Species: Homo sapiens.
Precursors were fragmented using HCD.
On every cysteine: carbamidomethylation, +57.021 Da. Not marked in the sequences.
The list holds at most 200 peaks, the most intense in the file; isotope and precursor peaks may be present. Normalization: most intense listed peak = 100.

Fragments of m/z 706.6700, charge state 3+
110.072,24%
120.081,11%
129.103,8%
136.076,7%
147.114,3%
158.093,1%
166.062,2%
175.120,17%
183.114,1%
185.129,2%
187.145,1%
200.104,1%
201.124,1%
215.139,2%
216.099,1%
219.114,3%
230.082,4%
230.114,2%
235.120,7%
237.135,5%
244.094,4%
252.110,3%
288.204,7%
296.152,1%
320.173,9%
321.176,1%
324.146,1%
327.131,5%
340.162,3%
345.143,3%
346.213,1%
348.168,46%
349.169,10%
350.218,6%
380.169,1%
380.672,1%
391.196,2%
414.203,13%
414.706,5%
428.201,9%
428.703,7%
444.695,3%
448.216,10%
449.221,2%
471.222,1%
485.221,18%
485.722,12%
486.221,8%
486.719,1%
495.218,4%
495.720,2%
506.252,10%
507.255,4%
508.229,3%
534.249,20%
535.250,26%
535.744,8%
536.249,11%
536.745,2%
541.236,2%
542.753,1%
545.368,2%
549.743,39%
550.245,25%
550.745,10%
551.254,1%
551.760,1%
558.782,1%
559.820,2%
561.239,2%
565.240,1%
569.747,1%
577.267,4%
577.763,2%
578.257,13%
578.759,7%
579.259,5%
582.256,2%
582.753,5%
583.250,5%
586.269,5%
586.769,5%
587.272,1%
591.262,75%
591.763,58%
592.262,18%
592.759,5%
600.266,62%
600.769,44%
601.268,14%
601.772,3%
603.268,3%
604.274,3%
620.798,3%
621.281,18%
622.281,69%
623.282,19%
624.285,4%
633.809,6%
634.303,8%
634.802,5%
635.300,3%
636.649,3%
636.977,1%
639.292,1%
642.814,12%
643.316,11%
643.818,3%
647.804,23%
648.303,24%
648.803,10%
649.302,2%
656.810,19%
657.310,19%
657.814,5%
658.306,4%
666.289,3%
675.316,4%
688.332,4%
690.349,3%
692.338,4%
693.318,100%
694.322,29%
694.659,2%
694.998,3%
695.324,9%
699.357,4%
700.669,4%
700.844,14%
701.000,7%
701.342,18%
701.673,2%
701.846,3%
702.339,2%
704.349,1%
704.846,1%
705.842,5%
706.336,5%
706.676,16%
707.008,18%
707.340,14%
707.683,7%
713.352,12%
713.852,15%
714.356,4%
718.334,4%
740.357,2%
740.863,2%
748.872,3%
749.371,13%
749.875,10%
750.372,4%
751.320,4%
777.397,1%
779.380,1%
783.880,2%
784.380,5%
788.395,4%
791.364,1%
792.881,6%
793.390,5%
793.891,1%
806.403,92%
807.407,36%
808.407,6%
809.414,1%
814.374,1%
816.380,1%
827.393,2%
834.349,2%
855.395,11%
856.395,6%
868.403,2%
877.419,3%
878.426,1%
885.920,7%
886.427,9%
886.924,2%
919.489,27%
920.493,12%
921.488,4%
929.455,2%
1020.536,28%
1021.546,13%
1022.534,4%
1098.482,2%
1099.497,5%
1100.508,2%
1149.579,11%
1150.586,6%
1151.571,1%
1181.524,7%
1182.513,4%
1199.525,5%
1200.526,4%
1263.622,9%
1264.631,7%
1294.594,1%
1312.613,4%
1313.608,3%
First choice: [Gln->pyro-Glu]-QVHWSPHNETILASSGTDR
ID confidence: high
Runners-up: nothing close
PTMs: cyclisation to pyroglutamate on the N-terminus
Calculated monoisotopic mass: 2116.9926 Da
Intensity explained: 83%
Species: Homo sapiens
Precursor neutral mass: 2116.988 Da
Order taken from the database: Q1-H3, T17-D18
Assignments:
110.072  imm. H
158.093  y1-NH3
175.120  y1
183.114  a2
185.129  internal-LA
187.145  internal-TI-CO
215.139  internal-TI
216.099  y4-NH3++
235.120  internal-PH
237.135  internal-VH
244.094  internal-NE
252.110  internal-HN
296.152  internal-HW-CO
320.173  a3
321.176  a3 iso1
324.146  internal-HW
327.131  internal-NET-H2O
345.143  internal-NET
348.168  b3
349.169  b3 iso1
391.196  y3
428.201  b7++
428.703  b7++ iso1
448.216  y4
449.221  y4 iso1
485.221  b8++
485.722  b8++ iso1
486.221  b8++ iso2
486.719  b8++ iso3
506.252  a4
507.255  a4 iso1
508.229  internal-HWSP
534.249  b4
535.250  y5
536.249  y5 iso1
549.743  b9++
550.245  b9++ iso1
550.745  b9++ iso2
591.262  b10-H2O++
591.763  b10-H2O++ iso1
592.262  b10-H2O++ iso2
592.759  b10-H2O++ iso3
600.266  b10++
600.769  b10++ iso1
601.268  b10++ iso2
601.772  b10++ iso3
603.268  b5-H2O
604.274  y6-H2O
621.281  b5
622.281  y6
623.282  y6 iso1
624.285  y6 iso2
647.804  b11-H2O++
648.303  b11-H2O++ iso1
648.803  b11-H2O++ iso2
649.302  b11-H2O++ iso3
656.810  b11++
657.310  b11++ iso1
657.814  b11++ iso2
692.338  internal-PHNETI
693.318  y7
694.322  y7 iso1
695.324  y7 iso2
700.669  p-H2O+++
700.844  y13++
701.000  p-NH3+++
701.342  y13++ iso1
701.846  y13++ iso2
704.349  b12-H2O++
704.846  b12-NH3++
706.676  p+++
707.008  p+++ iso1
707.340  p+++ iso2
713.352  b12++
713.852  b12++ iso1
714.356  b12++ iso2
718.334  b6
740.357  b13-NH3++
740.863  y14-NH3++
748.872  b13++
749.371  y14++
749.875  y14++ iso1
750.372  y14++ iso2
783.880  b14-NH3++
784.380  y15-NH3++
788.395  y8-H2O
792.881  y15++
806.403  y8
807.407  y8 iso1
808.407  y8 iso2
809.414  y8 iso3
827.393  b15-NH3++
855.395  b7
856.395  b7 iso1
877.419  y16-NH3++
885.920  y16++
886.427  y16++ iso1
886.924  y16++ iso2
919.489  y9
920.493  y9 iso1
1020.536  y10
1021.546  y10 iso1
1098.482  b9
1149.579  y11
1150.586  y11 iso1
1181.524  b10-H2O
1199.525  b10
1200.526  b10 iso1
1263.622  y12
1264.631  y12 iso1
1294.594  b11-H2O
1312.613  b11
1313.608  b11 iso1